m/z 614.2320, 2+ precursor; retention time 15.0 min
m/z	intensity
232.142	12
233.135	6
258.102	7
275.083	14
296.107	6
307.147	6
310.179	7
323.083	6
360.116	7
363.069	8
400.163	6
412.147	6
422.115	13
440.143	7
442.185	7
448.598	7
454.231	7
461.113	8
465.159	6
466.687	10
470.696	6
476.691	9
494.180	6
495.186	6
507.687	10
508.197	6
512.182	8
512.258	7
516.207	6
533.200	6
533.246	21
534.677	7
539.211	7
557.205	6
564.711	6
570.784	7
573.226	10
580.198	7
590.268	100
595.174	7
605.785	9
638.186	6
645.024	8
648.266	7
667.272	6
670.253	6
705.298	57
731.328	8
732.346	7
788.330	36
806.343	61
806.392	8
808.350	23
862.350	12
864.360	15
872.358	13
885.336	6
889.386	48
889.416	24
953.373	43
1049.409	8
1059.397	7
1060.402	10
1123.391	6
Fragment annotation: {"y2": 232.142, "b2": 275.083, "b3": 422.115, "y4": 533.246, "y9²⁺": 557.205, "y5": 590.268, "b5": 638.186, "y6": 705.298, "y7-H2O": 788.330, "y7": 806.343, "y8-CH4SO": 889.386, "y8": 953.373, "y9-CH4SO": 1049.409}
Assignment: NC[Carbamidomethyl]M[Oxidation]TDGWDGR (confidence 99%)
Formula: C47H70N16O19S2
Calculated monoisotopic mass: 1226.4445 Da
Share of listed intensity explained: 51%
Precursor neutral mass: 1226.449 Da
Order not fixed by the main ion series: W7-D8, G9-R10

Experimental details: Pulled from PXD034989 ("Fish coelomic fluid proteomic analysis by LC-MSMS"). The proteins were cleaved with trypsin. Mass spectrometer: timsTOF Pro.